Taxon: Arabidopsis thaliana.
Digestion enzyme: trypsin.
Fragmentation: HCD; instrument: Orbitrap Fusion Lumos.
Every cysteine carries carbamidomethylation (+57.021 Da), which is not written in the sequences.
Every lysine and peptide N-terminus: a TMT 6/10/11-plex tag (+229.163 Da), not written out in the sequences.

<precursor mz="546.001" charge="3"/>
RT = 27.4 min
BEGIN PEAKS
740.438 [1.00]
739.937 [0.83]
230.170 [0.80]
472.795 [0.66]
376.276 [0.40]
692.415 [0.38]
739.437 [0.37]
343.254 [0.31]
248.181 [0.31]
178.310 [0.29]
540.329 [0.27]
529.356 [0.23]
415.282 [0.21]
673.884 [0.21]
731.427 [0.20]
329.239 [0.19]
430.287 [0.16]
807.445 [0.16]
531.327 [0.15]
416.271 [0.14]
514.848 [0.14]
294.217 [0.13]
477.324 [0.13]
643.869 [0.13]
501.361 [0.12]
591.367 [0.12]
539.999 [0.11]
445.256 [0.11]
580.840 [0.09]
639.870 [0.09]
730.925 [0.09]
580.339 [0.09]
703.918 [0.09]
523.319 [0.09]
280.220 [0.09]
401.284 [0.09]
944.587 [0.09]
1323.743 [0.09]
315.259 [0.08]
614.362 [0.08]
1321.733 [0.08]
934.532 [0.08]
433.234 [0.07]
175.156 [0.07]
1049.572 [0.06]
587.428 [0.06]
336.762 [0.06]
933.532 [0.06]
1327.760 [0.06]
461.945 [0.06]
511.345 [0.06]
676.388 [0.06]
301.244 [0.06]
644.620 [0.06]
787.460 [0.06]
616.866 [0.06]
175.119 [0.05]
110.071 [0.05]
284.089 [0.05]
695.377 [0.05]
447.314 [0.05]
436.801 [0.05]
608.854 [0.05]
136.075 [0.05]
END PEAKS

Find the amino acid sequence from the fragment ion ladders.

A precursor at m/z 546.001 with charge 3+ means a neutral mass of 1634.981 Da.

The y series goes from the C-terminus, and its starting value is water plus a proton (19.018):
y1 376.276: +357.258 = K(+229.16)
y2 477.324: +101.048 = T
y3 591.367: +114.043 = N
y4 692.415: +101.048 = T
y5 807.445: +115.030 = D
y7 1049.572: +242.127 = a gap that could be E + L/I
Beyond the last y ion, up to the whole peptide (MH+): 586.42 = K(+229.16) with the terminal +229.16

b ladder, starting at 1.007 for a proton, read from the N-terminus:
b1 587.428: +586.421 = K(+229.16) with the terminal +229.16
b 944.587: +357.159 = a gap, not read here

Result: K<gap 242.127>DTNTK, incomplete where a mass is shown.

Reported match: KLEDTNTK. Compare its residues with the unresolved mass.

242.127: LE, 242.127 by calculation
The whole peptide comes to 1634.981 Da, against 1634.981 measured.

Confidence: near certain
Ion assignments: cleaved tag = 230.170, b4(2+) = 472.795, y1 = 376.276, y4 = 692.415, p-NH3(3+) = 540.329, b3(2+) = 415.282, y5 = 807.445, b1(2+) = 294.217, y2 = 477.324, y3 = 591.367, p-H2O(3+) = 539.999, b6(2+) M+1 = 580.840, b6(2+) = 580.339, b5(2+) = 523.319, b4 = 944.587, y7 = 1049.572, b1 = 587.428